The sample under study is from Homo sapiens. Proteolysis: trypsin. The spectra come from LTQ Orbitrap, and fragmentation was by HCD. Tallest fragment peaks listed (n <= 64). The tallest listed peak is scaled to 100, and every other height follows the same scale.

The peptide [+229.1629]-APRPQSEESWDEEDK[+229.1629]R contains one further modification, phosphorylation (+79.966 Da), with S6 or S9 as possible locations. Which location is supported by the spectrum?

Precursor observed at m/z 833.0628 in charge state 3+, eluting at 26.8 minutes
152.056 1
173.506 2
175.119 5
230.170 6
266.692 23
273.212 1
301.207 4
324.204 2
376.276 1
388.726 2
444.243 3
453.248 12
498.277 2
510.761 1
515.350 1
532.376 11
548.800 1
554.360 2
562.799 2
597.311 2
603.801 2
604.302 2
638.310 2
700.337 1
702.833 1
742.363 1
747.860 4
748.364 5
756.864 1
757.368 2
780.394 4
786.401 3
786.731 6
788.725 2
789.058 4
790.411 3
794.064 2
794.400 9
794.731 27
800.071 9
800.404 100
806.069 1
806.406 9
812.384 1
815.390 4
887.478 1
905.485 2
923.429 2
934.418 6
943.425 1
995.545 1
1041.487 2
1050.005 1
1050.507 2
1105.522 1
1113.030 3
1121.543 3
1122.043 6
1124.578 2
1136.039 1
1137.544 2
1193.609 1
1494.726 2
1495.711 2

b7^2 at 498.277, b8^2 at 562.799 and b7 at 995.545 can be matched with the modification on S9, but not with it on S6. S9 is the site: [+229.1629]-APRPQSEES[+79.9663]WDEEDK[+229.1629]R.

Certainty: 0.99
Assignments: parent-H3PO4^3 at 800.404, y2^2 at 266.692, y5^2 at 453.248, y2 at 532.376, b14-H3PO4^2 at 934.418, intact tag at 230.170, b11-H3PO4^2 iso1 at 748.364, y1 at 175.119, b11-H3PO4^2 at 747.860, b1 at 301.207, y5-H2O^2 at 444.243, b9-H3PO4^2 at 597.311, y7^2 iso1 at 604.302, y4^2 at 388.726, b8^2 at 562.799, y7^2 at 603.801, y3^2 at 324.204, y13-H3PO4^2 at 923.429, y5 at 905.485, y15-H3PO4^2 iso1 at 1050.507, b3 at 554.360, y8-H3PO4^2 at 638.310, b11-H3PO4 at 1494.726, b7^2 at 498.277, a1 at 273.212, y6^2 at 510.761, y9-H3PO4^2 at 702.833, b9-H3PO4 at 1193.609, y15-H3PO4^2 at 1050.005, b7 at 995.545, y2-NH3 at 515.350, y5-H2O at 887.478, b12-H3PO4^2 at 812.384